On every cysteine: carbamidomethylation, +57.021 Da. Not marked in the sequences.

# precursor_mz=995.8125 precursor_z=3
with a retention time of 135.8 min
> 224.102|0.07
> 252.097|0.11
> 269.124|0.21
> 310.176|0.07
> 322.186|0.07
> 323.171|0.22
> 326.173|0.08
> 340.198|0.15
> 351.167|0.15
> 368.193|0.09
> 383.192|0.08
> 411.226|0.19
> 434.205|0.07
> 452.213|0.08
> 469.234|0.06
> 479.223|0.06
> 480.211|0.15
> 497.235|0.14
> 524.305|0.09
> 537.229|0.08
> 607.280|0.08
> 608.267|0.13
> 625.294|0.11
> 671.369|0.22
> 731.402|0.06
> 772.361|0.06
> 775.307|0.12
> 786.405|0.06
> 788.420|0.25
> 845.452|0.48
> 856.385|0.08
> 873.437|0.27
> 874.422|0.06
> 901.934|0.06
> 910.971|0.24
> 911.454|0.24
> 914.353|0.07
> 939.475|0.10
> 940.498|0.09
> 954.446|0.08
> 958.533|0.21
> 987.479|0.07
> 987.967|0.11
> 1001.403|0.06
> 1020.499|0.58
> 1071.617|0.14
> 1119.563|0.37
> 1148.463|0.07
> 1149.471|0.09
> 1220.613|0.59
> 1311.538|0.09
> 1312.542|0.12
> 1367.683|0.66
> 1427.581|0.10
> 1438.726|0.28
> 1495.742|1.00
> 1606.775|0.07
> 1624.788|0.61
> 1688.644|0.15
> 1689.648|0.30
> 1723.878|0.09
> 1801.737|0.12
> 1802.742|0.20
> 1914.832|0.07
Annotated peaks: 310.18 (y2); 411.23 (y3); 524.31 (y4); 671.37 (y5); 786.41 (y6); 873.44 (y7); 1020.50 (y8); 1119.56 (y9); 1220.61 (y10); 1367.68 (y11); 1438.73 (y12); 1495.74 (y13); 1624.79 (y14); 1723.88 (y15); 910.97 (y16²⁺); 939.48 (y17²⁺); 1606.78 (y14-H2O); 987.48 (y18-H2O²⁺); 987.97 (y18-NH3²⁺); 326.17 (b3-CH4SO); 874.42 (b16-H2O²⁺); 269.12 (internal NGP); 368.19 (internal NGPV); 383.19 (internal GPVE)
Proposed peptides:
1) EIM(ox)AEIYKNGPVEGAFTVFSDFLTYK: 90%
Formula: C139H205N29O42S; Calculated mass: 2984.4518 Da; Bond coverage: 16 of 25; Protein match: Cathepsin B (Ctsb, G3H0L9); Location: 238-263; Organism: Cricetulus griseus; Order not fixed by the main ion series: E1-N9, Y25-K26

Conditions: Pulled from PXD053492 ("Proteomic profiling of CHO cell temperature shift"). Derived from Cricetulus griseus. Conditions of this sample: strain: CHO-K1 (monoclonal antibody producing); material: cells; medium: SFM-II; treatment: 37 °C (no shift). Digestion protease: trypsin. Mass spectrometer: Orbitrap Eclipse. Fragmentation method: HCD.